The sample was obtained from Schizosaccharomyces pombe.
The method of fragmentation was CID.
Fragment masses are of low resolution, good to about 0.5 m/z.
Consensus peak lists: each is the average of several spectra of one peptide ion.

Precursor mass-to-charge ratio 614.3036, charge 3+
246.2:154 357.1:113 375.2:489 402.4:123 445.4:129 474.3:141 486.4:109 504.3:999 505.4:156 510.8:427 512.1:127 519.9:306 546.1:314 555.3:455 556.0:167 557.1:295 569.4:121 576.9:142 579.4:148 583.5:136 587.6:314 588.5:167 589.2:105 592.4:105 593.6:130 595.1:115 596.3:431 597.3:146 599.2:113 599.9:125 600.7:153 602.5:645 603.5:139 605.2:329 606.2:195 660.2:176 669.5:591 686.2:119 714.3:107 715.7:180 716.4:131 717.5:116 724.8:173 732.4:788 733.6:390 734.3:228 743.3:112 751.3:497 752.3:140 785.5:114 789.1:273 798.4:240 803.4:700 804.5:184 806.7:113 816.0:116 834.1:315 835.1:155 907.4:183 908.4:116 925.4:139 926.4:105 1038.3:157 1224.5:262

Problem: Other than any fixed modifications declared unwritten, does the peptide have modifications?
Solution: No modification to report.

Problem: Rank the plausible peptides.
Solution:
* YTFPLESSLADLEEAR (prob. 0.99)

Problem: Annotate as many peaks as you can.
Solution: y2 at 246.2 | y3 at 375.2 | y7^2 at 402.4 | y4 at 504.3 | y4 13C at 505.4 | b9-H2O^2 at 510.8 | b9^2 at 519.9 | y10^2 at 546.1 | b10^2 at 555.3 | b12^2 at 669.5 | y6-H2O at 714.3 | y13^2 at 715.7 | y6 at 732.4 | y6 13C at 733.6 | b6 at 751.3 | b6 13C at 752.3 | y14^2 at 789.1 | b14^2 at 798.4 | y7 at 803.4 | y7 13C at 804.5 | b15^2 at 834.1 | b8-H2O at 907.4 | b8-H2O 13C at 908.4 | b8 at 925.4 | b8 13C at 926.4 | b11 at 1224.5